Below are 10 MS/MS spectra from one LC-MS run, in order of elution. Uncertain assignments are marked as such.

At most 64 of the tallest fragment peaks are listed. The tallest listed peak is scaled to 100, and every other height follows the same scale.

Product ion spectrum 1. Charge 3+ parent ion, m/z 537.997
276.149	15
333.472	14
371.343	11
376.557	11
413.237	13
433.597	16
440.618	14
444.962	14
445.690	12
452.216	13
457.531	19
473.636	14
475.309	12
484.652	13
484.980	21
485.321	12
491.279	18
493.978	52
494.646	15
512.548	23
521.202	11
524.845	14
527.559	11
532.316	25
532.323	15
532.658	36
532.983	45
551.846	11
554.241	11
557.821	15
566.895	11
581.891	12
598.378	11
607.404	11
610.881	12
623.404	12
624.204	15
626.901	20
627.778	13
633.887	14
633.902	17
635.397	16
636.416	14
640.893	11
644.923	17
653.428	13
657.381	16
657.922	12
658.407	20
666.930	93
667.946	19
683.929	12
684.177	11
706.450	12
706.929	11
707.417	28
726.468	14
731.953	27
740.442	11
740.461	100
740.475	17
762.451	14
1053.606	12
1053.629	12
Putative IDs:
1) AKVKAHGKKVITAFN | firm
Calculated monoisotopic mass: 1610.9620 Da; Share of listed intensity explained: 31%; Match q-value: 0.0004; Neutral mass: 1610.969 Da
Ion assignments: 452.22 [y4], 532.32 [prec-NH3^3], 557.82 [y10^2], 607.40 [a6], 635.40 [b6], 657.38 [y12^2], 657.92 [b13-H2O^2], 658.41 [b13-NH3^2], 666.93 [b13^2], 706.93 [y13^2], 731.95 [b14-NH3^2], 740.46 [b14^2], 762.45 [y14-NH3^2]

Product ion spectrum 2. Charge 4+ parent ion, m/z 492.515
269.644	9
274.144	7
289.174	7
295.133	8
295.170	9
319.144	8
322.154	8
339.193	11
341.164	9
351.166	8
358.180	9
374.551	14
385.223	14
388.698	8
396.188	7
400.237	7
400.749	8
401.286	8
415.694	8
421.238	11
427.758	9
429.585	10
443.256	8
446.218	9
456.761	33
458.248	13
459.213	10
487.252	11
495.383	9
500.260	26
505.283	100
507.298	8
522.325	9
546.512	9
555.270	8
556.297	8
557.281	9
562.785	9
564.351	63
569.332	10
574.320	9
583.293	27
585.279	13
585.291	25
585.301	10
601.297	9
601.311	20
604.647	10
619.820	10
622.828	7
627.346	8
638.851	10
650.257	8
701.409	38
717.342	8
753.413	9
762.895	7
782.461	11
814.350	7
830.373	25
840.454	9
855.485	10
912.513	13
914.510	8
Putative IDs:
1) GARASGTNDKPGGPHYILR | firm
Calculated monoisotopic mass: 1966.0133 Da; Share of listed intensity explained: 50%; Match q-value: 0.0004; Neutral mass: 1966.031 Da
Ion assignments: 358.18 [b8^2], 401.29 [y3], 415.69 [b9^2], 446.22 [PGGPH internal], 456.76 [y8^2], 500.26 [b6], 505.28 [y9^2], 564.35 [y4], 569.33 [y10^2], 583.29 [b7-H2O], 585.29 [b13^2], 601.31 [b7], 701.41 [y5], 762.90 [y14^2], 830.37 [b9], 855.49 [y7], 912.51 [y8]

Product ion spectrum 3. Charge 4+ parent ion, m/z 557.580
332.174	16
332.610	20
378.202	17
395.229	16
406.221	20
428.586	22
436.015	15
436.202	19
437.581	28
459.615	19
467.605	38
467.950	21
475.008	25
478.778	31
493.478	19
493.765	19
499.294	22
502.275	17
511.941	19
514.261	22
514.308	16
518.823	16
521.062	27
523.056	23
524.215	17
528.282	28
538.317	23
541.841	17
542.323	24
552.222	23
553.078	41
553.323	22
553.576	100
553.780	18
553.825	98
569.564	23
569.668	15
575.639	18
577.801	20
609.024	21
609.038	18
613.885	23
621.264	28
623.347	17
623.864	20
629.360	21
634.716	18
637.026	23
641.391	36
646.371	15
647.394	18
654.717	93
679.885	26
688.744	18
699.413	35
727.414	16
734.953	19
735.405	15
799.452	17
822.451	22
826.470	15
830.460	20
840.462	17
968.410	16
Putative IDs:
1) FTRVAAGSRGAAVRKGSPRLLG | good
Calculated monoisotopic mass: 2226.2822 Da; Share of listed intensity explained: 15%; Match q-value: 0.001; Neutral mass: 2226.291 Da
Ion assignments: 467.61 [b14^3], 493.77 [b10-NH3^2], 502.28 [b10^2], 541.84 [y10^2], 553.08 [prec-H2O^4], 553.32 [prec-NH3^4], 641.39 [y13^2], 646.37 [b6], 699.41 [y7]

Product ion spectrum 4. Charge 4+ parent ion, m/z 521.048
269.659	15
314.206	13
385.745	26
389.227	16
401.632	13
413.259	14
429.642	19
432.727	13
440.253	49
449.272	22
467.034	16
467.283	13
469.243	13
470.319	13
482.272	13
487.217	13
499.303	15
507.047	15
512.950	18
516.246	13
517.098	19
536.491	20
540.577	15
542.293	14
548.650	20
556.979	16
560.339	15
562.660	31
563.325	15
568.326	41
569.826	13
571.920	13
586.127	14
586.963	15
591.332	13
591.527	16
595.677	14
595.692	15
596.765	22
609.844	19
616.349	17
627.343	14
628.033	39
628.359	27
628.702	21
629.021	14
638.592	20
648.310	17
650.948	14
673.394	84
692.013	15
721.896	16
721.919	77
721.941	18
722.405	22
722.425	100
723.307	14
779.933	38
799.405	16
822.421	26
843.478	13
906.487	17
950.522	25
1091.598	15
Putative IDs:
1) AQPVKDPPLGKKQMQLFR | firm
Calculated monoisotopic mass: 2080.1616 Da; Share of listed intensity explained: 40%; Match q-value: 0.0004; Neutral mass: 2080.163 Da
Ion assignments: 440.25 [PVKD internal], 449.27 [y11^3], 562.66 [y14^3], 563.33 [y4], 568.33 [y9^2], 595.68 [y15^3], 616.35 [y10-NH3^2], 628.03 [y16^3], 673.39 [y11^2], 721.92 [y12^2], 722.43 [y12^2 M+1], 822.42 [y6], 843.48 [y14^2], 950.52 [y7]

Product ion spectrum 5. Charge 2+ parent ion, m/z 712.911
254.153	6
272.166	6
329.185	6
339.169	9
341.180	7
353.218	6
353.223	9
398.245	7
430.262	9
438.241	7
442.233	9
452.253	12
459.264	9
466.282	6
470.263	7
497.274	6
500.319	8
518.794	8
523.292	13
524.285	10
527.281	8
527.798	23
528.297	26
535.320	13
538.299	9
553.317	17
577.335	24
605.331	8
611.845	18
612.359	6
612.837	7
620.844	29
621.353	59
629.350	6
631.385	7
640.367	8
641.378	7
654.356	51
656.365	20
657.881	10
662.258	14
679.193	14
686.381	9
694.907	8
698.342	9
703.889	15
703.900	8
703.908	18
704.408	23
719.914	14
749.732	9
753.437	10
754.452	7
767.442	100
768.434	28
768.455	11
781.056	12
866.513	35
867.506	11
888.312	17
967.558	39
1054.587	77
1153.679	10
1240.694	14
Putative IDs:
1) LASVSTVLTSKYR | tentative
2) IASVSTVLTSKYR | tentative
Neutral mass: 1423.807 Da
Ion assignments (first sequence): 254.15 [b3-H2O], 353.22 [b4-H2O], 466.28 [y3], 518.79 [y9-H2O^2], 527.80 [y9^2], 528.30 [y9^2 M+1], 535.32 [b11-H2O^2], 553.32 [y4], 577.34 [y10^2], 611.85 [y11-H2O^2], 620.84 [y11^2], 640.37 [b7-H2O], 654.36 [y5], 656.37 [y12^2], 703.91 [prec-H2O^2], 704.41 [prec-NH3^2], 753.44 [b8-H2O], 767.44 [y6], 866.51 [y7], 967.56 [y8], 1054.59 [y9], 1153.68 [y10], 1240.69 [y11]

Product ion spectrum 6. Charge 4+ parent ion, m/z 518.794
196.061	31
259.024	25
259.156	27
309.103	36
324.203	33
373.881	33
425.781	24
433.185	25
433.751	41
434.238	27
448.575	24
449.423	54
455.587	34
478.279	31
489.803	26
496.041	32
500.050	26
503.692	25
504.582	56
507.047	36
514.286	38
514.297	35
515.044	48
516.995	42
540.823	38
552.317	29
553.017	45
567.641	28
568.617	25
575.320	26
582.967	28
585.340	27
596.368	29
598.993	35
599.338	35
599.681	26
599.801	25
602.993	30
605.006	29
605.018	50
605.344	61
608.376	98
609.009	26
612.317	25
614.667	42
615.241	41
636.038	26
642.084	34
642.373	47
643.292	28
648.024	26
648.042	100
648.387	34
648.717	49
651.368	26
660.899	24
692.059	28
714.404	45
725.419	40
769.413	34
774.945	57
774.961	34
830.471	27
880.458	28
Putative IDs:
1) MKTYVEKVDELKKKYGI | good
Calculated monoisotopic mass: 2071.1387 Da; Share of listed intensity explained: 16%; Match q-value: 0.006; Neutral mass: 2071.147 Da
Ion assignments: 489.80 [y8^2], 514.29 [prec-H2O^4], 605.01 [y15^3], 605.34 [y15^3 M+1], 608.38 [y5], 660.90 [y11^2], 725.42 [y12^2], 774.96 [y13^2], 880.46 [b7]

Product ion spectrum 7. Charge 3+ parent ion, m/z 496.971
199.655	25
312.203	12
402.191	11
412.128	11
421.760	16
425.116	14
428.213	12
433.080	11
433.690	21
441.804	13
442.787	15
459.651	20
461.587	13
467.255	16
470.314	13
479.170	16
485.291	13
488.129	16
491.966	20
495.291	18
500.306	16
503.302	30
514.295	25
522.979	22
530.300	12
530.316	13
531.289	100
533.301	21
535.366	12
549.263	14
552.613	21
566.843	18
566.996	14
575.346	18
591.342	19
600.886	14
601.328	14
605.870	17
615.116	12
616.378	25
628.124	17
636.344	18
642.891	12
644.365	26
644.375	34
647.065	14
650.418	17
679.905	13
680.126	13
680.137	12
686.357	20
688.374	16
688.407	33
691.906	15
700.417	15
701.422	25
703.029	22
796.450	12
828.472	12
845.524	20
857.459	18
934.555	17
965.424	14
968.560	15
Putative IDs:
1) SRISSLPNVKKFL | firm
Calculated monoisotopic mass: 1487.8824 Da; Share of listed intensity explained: 22%; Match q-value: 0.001; Neutral mass: 1487.891 Da
Ion assignments: 470.31 [NVKK internal], 531.29 [b5], 533.30 [b10-NH3^2], 535.37 [y4], 566.84 [y10^2], 605.87 [b11^2], 616.38 [a6], 644.38 [b6], 845.52 [y7]

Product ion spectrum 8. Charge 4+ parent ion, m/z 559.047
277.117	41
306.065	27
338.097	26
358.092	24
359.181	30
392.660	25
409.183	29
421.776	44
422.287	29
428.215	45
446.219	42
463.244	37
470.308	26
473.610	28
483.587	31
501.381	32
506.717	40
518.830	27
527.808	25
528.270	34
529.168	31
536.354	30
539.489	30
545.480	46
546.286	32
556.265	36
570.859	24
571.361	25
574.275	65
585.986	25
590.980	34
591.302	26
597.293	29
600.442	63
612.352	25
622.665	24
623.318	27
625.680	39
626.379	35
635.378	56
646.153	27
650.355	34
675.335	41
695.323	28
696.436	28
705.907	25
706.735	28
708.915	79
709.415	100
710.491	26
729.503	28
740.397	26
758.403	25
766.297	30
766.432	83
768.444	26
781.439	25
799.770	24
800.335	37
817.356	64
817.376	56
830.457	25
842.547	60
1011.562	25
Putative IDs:
1) MRASQQDFENALNQVKLLK | firm
Calculated monoisotopic mass: 2232.1685 Da; Share of listed intensity explained: 50%; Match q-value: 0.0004; Neutral mass: 2232.159 Da
Ion assignments: 277.12 [FE internal], 359.18 [b3], 409.18 [b7^2], 421.78 [y7^2], 428.22 [b4-H2O], 446.22 [b4], 501.38 [y4], 546.29 [a5], 556.27 [b5-H2O], 570.86 [y10^2], 571.36 [y10^2 M+1], 574.28 [b5], 600.44 [y5], 625.68 [y16^3], 626.38 [y11-H2O^2], 635.38 [y11^2], 708.92 [y12^2], 709.42 [y12^2 M+1], 766.43 [y13^2], 800.34 [b7-NH3], 817.36 [b7], 817.38 [b14^2], 830.46 [y14^2], 842.55 [y7]

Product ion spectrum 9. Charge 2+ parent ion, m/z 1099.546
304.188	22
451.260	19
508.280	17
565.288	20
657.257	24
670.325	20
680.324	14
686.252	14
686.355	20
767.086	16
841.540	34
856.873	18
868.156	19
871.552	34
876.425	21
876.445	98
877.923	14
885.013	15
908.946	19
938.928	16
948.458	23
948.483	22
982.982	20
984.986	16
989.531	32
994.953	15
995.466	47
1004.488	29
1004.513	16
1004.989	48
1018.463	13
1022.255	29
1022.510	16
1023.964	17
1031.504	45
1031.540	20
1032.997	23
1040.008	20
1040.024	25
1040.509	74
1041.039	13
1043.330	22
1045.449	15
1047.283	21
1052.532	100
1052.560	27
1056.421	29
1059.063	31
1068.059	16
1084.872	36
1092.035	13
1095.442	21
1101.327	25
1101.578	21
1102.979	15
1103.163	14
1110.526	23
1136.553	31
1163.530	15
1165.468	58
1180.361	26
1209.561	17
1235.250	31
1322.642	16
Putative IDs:
1) LSNRSGM[Oxidation]TTGSTLPVDGGFLAT | good
Calculated monoisotopic mass: 2197.0685 Da; Share of listed intensity explained: 24%; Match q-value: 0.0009; Neutral mass: 2197.077 Da
Ion assignments: 304.19 [y3], 451.26 [y4], 508.28 [y5], 565.29 [y6], 680.32 [y7], 876.45 [y9], 989.53 [y10], 1004.49 [b20^2], 1004.99 [b20^2 M+1], 1031.50 [b21-NH3^2], 1040.01 [b21^2], 1209.56 [b12], 1322.64 [b13]

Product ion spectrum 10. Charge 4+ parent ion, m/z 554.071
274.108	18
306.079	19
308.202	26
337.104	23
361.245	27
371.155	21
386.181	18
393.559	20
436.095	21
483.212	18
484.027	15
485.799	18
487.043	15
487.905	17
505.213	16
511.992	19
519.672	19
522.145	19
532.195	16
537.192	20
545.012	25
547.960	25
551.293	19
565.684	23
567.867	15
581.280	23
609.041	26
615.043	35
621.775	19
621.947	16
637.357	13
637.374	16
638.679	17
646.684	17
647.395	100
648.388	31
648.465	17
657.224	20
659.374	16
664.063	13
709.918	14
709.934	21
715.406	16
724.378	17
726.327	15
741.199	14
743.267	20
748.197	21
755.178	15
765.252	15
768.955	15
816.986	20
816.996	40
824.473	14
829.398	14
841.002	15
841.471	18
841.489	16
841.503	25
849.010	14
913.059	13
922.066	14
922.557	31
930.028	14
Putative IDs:
1) SDAPPLTLDGIKDRVLYVLK | tentative
Neutral mass: 2212.255 Da
Ion assignments: 274.11 [b3], 371.16 [b4], 485.80 [y17^4], 615.04 [y16^3], 647.40 [y17^3], 709.92 [y12^2], 816.99 [y14^2], 913.06 [y16-H2O^2], 922.07 [y16^2]

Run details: The sample comes from Mus musculus. The sample: material: liver; extract: endogenous peptide extract. A protease was not used on the sample before the peptides were measured. Instrument = timsTOF HT.